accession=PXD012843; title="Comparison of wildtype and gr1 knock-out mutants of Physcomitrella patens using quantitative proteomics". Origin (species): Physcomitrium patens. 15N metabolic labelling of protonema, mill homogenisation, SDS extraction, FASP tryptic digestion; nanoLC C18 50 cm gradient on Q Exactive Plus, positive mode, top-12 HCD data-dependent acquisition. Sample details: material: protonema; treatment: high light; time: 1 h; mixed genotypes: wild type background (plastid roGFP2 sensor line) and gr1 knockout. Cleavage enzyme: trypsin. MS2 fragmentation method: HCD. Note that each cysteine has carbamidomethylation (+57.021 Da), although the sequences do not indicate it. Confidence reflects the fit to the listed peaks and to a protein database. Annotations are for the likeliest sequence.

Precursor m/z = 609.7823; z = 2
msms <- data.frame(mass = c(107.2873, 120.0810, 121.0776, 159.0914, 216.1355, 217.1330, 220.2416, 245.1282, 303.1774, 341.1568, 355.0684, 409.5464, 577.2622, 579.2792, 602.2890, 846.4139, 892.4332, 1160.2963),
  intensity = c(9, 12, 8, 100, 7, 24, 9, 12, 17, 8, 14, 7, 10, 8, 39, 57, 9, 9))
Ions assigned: 303.1774 [y2], 602.2890 [y5], 846.4139 [y7], 217.1330 [int PF-CO], 245.1282 [int PF], 120.0810 [imm F], 159.0914 [imm W]
First choice: DAWPFPSDQR
Estimated confidence: 0.90
Calculated mass: 1217.5465 Da
Mass error: +2.9 ppm
Explained intensity: 73%
Taxon: Physcomitrium patens
Observed mass: 1217.550 Da